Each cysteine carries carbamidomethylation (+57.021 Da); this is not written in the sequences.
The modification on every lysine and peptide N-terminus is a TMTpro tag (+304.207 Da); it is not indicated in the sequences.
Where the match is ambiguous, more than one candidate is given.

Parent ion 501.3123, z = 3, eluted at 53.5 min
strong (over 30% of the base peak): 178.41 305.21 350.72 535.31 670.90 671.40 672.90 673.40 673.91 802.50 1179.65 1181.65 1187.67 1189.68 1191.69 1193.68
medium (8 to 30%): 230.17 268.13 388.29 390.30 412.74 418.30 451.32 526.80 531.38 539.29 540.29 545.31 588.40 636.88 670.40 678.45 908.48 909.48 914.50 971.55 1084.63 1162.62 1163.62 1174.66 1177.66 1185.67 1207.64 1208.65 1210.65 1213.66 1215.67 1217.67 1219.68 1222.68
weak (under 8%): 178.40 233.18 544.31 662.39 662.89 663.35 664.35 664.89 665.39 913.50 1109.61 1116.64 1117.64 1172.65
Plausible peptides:
1. IIGVDINK plus a sodium ion in place of a proton (+21.982 Da), site not determined, probability 40%
Observed mass: 1500.915 Da
Ion assignments: 305.21 [tag ion], 390.30 [a1+], 418.30 [b1+], 451.32 [y1+], 531.38 [b2+], 588.40 [b3+], 678.45 [y3+], 971.55 [y6+], 1084.63 [y7+]

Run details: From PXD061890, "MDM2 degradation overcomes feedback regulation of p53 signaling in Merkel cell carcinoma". Sample from Homo sapiens. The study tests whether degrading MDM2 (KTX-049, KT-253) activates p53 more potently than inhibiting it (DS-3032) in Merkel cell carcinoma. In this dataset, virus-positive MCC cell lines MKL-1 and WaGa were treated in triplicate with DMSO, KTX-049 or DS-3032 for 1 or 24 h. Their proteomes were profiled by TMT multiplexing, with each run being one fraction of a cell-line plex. Digested with trypsin. How were the spectra acquired? On Orbitrap Fusion Lumos, using HCD.